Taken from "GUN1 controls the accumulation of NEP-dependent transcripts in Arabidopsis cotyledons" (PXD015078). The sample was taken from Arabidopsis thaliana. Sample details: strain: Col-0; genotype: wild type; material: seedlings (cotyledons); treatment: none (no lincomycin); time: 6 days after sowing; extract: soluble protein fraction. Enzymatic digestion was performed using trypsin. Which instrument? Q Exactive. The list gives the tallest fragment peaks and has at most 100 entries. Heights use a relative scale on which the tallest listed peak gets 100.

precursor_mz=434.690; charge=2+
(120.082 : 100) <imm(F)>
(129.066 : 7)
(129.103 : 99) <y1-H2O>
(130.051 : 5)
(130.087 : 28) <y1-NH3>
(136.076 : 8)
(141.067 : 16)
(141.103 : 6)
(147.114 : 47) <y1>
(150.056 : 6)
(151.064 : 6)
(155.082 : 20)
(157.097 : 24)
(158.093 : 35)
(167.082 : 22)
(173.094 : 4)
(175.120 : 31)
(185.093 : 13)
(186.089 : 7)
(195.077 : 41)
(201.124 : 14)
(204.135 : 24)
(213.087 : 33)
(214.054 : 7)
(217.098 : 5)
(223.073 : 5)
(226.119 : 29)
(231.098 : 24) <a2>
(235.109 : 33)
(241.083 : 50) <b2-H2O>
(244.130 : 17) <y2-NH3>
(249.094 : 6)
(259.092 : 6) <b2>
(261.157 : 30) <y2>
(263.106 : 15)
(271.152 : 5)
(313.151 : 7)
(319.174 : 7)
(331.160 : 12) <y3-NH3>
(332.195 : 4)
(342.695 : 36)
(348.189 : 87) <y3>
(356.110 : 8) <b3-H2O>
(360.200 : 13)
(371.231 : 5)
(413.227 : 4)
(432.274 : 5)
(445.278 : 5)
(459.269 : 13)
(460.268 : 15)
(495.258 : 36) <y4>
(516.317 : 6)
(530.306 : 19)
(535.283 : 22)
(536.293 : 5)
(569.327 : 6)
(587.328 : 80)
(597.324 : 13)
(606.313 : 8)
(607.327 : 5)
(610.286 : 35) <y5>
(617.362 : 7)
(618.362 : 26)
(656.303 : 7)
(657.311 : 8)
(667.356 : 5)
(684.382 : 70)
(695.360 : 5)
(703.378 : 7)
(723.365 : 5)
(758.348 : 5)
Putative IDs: {"EEDFSNK": 0.99}
Elemental formula: C36H53N9O16
Calculated mass: 867.3610 Da
Matched intensity: 40%
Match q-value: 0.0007
Measured neutral mass: 867.365 Da